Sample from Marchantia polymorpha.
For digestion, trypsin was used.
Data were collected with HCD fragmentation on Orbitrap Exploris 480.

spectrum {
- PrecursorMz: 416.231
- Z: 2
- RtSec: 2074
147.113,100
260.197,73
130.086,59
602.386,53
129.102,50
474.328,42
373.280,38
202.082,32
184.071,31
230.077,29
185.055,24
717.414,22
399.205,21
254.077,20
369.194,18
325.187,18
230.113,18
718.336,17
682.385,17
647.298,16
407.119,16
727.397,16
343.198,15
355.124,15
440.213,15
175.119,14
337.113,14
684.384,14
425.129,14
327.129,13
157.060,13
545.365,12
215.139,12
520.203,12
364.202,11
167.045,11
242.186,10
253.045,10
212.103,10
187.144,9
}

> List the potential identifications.
NDGATILK
Probability correct: 99%

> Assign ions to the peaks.
129.102	y(1)-H2O
130.086	y(1)-NH3
147.113	y(1)
187.144	internal TI-CO
202.082	a(2)
212.103	internal GAT-H2O
215.139	internal TI
230.077	b(2)
230.113	internal GAT
242.186	y(2)-H2O
260.197	y(2)
343.198	internal GATI
373.280	y(3)
474.328	y(4)
545.365	y(5)
602.386	y(6)
717.414	y(7)

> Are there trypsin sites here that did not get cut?
No, none.

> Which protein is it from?
T-complex protein 1 subunit beta (AXG93_1217s1050, A0A176VTZ8), residues 111 to 118 (not unique: other genes encoding it, 3).

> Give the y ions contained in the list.
y1, y2, y3, y4, y5, y6 and y7.